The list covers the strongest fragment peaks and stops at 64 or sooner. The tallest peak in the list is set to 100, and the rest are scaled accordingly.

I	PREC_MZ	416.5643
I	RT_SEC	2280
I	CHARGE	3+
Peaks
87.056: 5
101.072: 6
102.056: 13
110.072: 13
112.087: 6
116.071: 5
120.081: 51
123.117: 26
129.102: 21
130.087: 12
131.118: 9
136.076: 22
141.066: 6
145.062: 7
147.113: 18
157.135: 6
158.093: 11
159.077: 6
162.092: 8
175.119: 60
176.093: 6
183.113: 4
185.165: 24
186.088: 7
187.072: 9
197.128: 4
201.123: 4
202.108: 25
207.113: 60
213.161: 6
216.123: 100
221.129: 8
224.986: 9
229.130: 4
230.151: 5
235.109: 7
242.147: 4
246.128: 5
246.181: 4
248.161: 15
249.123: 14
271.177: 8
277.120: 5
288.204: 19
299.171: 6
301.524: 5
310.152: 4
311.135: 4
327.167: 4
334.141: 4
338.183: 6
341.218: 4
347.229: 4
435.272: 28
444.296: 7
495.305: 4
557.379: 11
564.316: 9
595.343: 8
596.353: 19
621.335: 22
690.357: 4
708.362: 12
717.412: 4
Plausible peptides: {"VIQGAASGEFLR": "very high, 99%"}
Modified residues: none | Chemical formula: C55H90N16O17 | Monoisotopic mass: 1246.6670 Da | Error: +3.3 ppm | Matched intensity: 35% | Cleavages seen: 8 of 11 | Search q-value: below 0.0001 | Neutral mass: 1246.671 Da
Peak labels: {"101.072": "Imm-Q", "102.056": "Imm-E", "112.087": "Imm-R-NH3", "120.081": "Imm-F", "158.093": "y1-NH3", "175.119": "y1", "185.165": "a2", "213.161": "b2", "271.177": "y2-NH3", "288.204": "y2", "299.171": "int IQG", "334.141": "int GEF", "341.218": "b3", "435.272": "y3", "564.316": "y4", "621.335": "y5", "690.357": "y6-H2O", "708.362": "y6"}

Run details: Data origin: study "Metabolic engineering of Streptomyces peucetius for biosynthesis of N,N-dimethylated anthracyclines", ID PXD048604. organism=Streptomyces peucetius subsp. caesius. Proteolysis: trypsin. The instrument in this experiment was Q Exactive HF; ions were fragmented by HCD.